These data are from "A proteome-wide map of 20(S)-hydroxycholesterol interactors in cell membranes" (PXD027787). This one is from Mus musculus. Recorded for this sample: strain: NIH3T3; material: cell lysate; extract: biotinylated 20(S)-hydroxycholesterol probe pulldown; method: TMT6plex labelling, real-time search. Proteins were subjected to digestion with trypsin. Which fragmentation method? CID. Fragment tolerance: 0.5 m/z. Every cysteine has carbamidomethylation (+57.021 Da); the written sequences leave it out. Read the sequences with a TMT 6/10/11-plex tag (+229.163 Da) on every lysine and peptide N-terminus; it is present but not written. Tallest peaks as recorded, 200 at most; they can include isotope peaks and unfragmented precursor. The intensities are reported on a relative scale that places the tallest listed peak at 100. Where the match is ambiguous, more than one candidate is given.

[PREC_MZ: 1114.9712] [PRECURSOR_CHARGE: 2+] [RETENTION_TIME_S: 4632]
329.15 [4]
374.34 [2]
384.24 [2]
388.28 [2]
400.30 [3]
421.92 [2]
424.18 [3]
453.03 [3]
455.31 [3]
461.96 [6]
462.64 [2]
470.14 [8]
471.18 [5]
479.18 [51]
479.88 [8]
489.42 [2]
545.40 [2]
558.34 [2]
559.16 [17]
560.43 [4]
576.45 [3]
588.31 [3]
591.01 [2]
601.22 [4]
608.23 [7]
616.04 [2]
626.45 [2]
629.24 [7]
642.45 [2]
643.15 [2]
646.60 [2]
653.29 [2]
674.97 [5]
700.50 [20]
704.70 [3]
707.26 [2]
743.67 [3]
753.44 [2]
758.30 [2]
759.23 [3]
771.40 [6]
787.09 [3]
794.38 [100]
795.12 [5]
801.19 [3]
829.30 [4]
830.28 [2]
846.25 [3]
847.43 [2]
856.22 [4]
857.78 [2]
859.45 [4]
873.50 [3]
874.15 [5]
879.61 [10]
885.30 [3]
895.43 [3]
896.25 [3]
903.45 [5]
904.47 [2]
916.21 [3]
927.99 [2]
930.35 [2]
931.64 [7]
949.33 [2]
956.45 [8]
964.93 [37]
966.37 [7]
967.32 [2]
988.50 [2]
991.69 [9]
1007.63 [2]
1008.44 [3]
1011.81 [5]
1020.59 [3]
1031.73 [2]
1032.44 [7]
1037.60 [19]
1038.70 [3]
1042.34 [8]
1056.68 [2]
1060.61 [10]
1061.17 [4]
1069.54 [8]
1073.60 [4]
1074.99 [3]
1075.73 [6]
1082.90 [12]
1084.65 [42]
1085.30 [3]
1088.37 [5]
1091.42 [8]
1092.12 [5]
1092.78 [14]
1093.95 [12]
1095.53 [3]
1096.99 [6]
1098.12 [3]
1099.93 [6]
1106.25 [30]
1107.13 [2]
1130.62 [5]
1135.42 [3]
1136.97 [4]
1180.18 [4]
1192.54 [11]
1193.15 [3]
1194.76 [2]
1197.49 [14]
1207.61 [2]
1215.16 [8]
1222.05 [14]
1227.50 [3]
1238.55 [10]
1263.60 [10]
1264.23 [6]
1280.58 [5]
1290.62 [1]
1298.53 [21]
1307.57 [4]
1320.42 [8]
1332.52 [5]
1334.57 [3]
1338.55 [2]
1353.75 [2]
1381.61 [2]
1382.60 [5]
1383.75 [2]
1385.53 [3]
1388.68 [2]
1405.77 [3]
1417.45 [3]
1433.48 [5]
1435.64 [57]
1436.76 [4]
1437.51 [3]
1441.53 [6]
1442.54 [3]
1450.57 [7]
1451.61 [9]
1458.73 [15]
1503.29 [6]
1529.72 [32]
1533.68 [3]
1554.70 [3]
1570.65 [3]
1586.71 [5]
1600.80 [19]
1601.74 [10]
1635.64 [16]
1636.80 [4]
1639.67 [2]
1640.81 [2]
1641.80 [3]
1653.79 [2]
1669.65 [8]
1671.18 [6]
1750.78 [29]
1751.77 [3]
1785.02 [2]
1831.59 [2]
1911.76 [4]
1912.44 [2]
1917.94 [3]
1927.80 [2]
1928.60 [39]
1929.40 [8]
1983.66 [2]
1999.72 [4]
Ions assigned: 479.18 [y4], 707.26 [y6 +LD], 794.38 [y7 +S], 966.37 [y9 +GD], 1037.60 [y10 +A], 1197.49 [y11 +C], 1298.53 [y12 +T], 1458.73 [y13 +C], 1529.72 [y14 +A], 1600.80 [y15 +A], 1928.60 [y18 +PCA], 964.93 [y18^2], 558.34 [b3 +APC], 629.24 [b4 +A], 700.50 [b5 +A], 771.40 [b6 +A], 1032.44 [b8 +CT], 1192.54 [b9 +C], 1263.60 [b10 +A], 1320.42 [b11 +G], 1435.64 [b12 +D], 1635.64 [b14 +SL], 1750.78 [b15 +D], 1280.58 [y12-H2O], 1441.53 [y13-NH3], 1911.76 [y18-NH3], 753.44 [b6-H2O], 903.45 [a7], 1106.25 [prec-H2O^2], 967.32 [y9 13C], 1038.70 [y10 13C], 1436.76 [b12 13C], 1442.54 [y13-NH3 13C], 1601.74 [y15 13C], 1636.80 [b14 13C], 1751.77 [b15 13C], 1929.40 [y18 13C]
Proposed peptides:
1. APCAAACTCAGDSLDCSGR (99%)
Modified residues: only the fixed ones | Formula: C82[13C]4H142N27[15N]O33S4 | Precursor error: -0.1 ppm | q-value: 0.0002 | Protein match: Leucine-rich repeats and immunoglobulin-like domains protein 1 (Lrig1, P70193) | Location: 41-59 | Species: Mus musculus | Observed mass: 2227.928 Da | Order not shown by the fragments: P2-C3, C16-R19